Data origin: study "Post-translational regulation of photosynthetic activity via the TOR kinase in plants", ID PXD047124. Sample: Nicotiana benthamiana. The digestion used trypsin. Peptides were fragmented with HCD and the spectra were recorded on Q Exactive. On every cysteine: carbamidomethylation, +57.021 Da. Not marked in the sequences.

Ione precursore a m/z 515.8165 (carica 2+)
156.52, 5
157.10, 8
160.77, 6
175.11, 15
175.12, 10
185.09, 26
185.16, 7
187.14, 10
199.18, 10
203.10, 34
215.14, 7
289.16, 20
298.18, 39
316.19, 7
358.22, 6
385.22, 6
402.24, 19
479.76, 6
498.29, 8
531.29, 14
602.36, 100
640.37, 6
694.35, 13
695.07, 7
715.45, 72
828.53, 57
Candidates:
1) TTLLSLLGGR (99%)
Formula: C45H83N13O14
Monoisotopic mass: 1029.6182 Da
Precursor error: +0.2 ppm
Backbone bonds with an ion: 6 of 9
Precursor neutral mass: 1029.618 Da
Order not fixed by the main ion series: S5-L6
Matched peaks: 175.12 y1; 289.16 y3; 402.24 y4; 602.36 y6; 715.45 y7; 828.53 y8; 203.10 b2; 316.19 b3; 385.22 y4-NH3; 185.09 b2-H2O; 298.18 b3-H2O; 498.29 b5-H2O; 175.11 a2; 187.14 internal-TL-CO; 215.14 internal-TL